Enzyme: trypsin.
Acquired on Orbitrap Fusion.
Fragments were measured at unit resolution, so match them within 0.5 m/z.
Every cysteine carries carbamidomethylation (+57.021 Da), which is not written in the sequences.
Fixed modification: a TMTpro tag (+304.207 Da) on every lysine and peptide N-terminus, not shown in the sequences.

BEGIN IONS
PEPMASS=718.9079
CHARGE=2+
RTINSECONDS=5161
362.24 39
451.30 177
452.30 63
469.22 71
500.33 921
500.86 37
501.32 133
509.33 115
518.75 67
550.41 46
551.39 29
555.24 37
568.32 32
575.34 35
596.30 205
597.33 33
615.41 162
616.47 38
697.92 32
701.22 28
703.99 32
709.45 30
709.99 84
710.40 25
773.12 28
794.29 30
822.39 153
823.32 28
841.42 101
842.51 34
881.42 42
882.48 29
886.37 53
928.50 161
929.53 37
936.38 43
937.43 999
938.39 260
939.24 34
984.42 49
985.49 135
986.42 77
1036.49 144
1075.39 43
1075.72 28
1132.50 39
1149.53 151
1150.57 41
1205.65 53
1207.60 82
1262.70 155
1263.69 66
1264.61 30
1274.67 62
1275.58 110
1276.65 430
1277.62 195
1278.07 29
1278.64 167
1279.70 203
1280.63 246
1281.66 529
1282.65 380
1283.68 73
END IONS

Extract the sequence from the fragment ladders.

The precursor m/z of 718.9079 at charge 2+ translates to a neutral mass of 1435.801 Da.

Start at 19.018 (water plus a proton) and follow the y series from the C-terminus:
y(n) 500.33: +481.31 = unidentified residues
y(n) 615.41: +115.08 = D
y(n) 841.42: +226.01 = a gap consistent with E + P, or L/I + L/I
y(n) 928.50: +87.08 = S
Taking the last y ion from MH+ leaves 508.31 = a gap consistent with F + G, or G + M(+15.99), after taking off the terminal +304.21

In the b series, reading runs from the N-terminus and begins at a proton (1.007):
b1 362.24: +361.23 = G with the terminal +304.21
b2 509.33: +147.09 = F
b3 596.30: +86.97 = S
b5 822.39: +226.09 = a gap consistent with E + P, or L/I + L/I
b6 937.43: +115.04 = D
b7 1036.49: +99.06 = V
b8 1149.53: +113.04 = L/I
b9 1262.70: +113.17 = L/I
Mass difference, last b ion to MH+ minus H2O: 156.10 = R

These steps get as far as GFS<gap 226.09>DVLLR, leaving the gaps open. Each L may be isoleucine.

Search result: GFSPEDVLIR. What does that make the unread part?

226.09 Da is PE, whose residues add up to 226.095.
The whole peptide comes to 1435.800 Da, against 1435.801 measured.

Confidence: confident, 99%
Ions assigned: 500.33: y4, 615.41: y5, 841.42: y7, 928.50: y8, 362.24: b1, 509.33: b2, 596.30: b3, 822.39: b5, 937.43: b6, 1036.49: b7, 1149.53: b8, 1262.70: b9, 568.32: a3, 709.99: parent-H2O 2+, 616.47: y5 M+1, 823.32: b5 M+1, 842.51: y7 M+1, 929.53: y8 M+1, 938.39: b6 M+1, 1150.57: b8 M+1, 1263.69: b9 M+1